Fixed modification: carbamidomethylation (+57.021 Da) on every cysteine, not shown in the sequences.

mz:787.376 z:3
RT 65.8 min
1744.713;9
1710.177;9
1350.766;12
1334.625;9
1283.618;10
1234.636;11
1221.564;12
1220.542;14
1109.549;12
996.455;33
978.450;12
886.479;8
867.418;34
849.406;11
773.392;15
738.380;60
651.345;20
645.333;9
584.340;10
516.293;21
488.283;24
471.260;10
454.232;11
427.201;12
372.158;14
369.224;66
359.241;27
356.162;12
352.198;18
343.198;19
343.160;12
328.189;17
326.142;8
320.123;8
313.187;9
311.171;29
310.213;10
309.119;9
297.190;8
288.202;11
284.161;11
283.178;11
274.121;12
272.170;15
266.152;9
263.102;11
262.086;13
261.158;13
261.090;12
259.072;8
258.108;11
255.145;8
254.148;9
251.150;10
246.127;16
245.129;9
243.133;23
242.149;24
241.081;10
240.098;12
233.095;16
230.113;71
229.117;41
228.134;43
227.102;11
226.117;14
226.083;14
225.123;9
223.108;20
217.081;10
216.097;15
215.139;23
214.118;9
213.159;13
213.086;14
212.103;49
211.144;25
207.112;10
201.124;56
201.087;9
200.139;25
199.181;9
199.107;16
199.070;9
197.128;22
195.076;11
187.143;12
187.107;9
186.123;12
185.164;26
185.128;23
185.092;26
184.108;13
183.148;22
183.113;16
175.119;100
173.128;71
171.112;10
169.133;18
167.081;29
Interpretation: SAALQLFDGSSSSLEESYEALR
Confidence in the match: 0.90
Elemental formula: C101H158N26O39; Calculated monoisotopic mass: 2359.1179 Da; Share of listed intensity explained: 29%; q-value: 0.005; Residues the ladder does not order: S1-A3, F7-S11
Ions assigned: y1+ 175.119, y2+ 288.202, y3+ 359.241, y4+ 488.283, y5+ 651.345, y6+ 738.380, y7+ 867.418, y8+ 996.455, y9+ 1109.549, y11+ 1283.618, b3+ 230.113, b4+ 343.198, b5+ 471.260, b6+ 584.340, y7-H2O+ 849.406, y8-H2O+ 978.450, b3-H2O+ 212.103, b5-NH3+ 454.232, internal ALQ 313.187, internal FDG 320.123

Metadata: Digestion: trypsin. Fragmentation by HCD.